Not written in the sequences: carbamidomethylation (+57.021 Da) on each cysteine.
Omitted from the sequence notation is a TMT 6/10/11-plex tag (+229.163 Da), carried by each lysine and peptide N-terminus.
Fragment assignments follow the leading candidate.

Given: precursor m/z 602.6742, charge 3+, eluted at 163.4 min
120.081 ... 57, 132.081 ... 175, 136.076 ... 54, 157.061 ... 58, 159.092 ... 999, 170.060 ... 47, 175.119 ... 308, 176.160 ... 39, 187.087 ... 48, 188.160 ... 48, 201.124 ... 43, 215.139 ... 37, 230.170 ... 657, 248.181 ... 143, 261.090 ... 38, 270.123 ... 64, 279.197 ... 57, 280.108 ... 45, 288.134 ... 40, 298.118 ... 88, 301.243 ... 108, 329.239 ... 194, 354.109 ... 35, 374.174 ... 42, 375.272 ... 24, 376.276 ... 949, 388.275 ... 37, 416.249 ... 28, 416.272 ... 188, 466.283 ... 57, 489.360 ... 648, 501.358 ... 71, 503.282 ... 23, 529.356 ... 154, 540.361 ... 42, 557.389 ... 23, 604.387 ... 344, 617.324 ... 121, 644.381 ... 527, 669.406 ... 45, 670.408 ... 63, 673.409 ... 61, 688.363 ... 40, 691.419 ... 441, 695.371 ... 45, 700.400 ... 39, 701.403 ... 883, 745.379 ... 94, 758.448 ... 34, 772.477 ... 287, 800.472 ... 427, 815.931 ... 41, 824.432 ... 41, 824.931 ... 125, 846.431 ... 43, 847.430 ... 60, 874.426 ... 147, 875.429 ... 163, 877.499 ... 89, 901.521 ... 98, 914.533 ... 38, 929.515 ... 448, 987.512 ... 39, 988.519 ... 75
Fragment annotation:
376.28  y1 +K
489.36  y2 +I
604.39  y3 +D
691.42  y4 +S
877.50  y5 +W
329.24  b1 +V
416.27  b2 +S
529.36  b3 +I
644.38  b4 +D
701.40  b5 +G
800.47  b6 +V
929.52  b7 +E
673.41  y4-H2O
301.24  a1
388.28  a2
501.36  a3
772.48  a6
901.52  a7
201.12  internal SI
159.09  imm W
230.17  whole tag
Candidates, best first: {"VSIDGVEWSDIK": "99%"}
Modified residues: only the fixed ones
Chemical formula: C76[13C]8H134N16[15N]2O25
Precursor error: +1.7 ppm
From protein: Phosphofurin acidic cluster sorting protein 1 (PACS1, Q6VY07)
Measured neutral mass: 1805.001 Da

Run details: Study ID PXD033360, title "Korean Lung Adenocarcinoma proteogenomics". Source species: Homo sapiens. Digested with trypsin. Fragmentation was carried out by HCD, with Q Exactive as the instrument.